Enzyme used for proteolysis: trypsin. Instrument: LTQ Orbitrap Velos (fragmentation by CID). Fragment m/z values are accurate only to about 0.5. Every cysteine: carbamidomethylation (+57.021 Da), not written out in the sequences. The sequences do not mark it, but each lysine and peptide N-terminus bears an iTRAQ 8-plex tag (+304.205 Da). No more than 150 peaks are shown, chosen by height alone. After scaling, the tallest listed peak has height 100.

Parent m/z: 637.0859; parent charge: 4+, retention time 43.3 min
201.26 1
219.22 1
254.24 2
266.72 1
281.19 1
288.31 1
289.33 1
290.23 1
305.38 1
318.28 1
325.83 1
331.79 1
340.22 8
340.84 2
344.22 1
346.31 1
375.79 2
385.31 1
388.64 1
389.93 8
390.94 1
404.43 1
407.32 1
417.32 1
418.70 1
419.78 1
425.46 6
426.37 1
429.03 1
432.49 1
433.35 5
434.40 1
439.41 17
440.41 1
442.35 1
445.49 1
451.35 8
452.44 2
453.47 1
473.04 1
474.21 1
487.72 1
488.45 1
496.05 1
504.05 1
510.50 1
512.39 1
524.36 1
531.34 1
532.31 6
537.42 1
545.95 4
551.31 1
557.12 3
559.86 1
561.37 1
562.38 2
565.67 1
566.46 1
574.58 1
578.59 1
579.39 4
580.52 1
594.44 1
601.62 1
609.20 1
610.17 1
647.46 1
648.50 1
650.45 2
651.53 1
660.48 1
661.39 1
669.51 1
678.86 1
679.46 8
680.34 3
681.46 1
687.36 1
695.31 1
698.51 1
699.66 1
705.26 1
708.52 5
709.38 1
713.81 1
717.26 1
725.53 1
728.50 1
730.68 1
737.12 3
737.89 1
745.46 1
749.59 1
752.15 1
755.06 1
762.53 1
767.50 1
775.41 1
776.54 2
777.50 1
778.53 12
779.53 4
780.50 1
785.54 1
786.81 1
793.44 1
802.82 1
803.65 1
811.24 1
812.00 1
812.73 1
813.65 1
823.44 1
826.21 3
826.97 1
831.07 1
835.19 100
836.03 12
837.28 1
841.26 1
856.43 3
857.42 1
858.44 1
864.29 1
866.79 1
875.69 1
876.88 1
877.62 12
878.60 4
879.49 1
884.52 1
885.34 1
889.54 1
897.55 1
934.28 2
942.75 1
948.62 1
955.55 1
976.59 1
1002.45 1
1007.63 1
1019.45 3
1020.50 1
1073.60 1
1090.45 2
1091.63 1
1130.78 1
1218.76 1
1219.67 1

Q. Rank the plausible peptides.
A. QVM[Oxidation]VVPVGPTCDEYAQK - high

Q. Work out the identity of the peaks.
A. 451.35 = y1, 579.39 = y2, 650.45 = y3, 708.52 = y9++, 737.12 = y10++, 835.19 = y12++, 532.31 = b2, 679.46 = b3, 340.22 = b3++, 778.53 = b4, 389.93 = b4++, 877.62 = b5, 439.41 = b5++, 557.12 = b8-H2O++, 452.44 = y1 isotope, 580.52 = y2 isotope, 651.53 = y3 isotope, 680.34 = b3 isotope, 779.53 = b4 isotope, 878.60 = b5 isotope

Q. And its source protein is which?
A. Threonine--tRNA ligase 1, cytoplasmic (Tars1, Q5XHY5, Rattus norvegicus), residues 592 to 608 (other genes whose proteins hold it: 1).

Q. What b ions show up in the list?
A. b2, b3, b4 and b5.

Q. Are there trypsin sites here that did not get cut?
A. No site was missed.

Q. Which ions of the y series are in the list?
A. y1, y2, y3, y9, y10 and y12.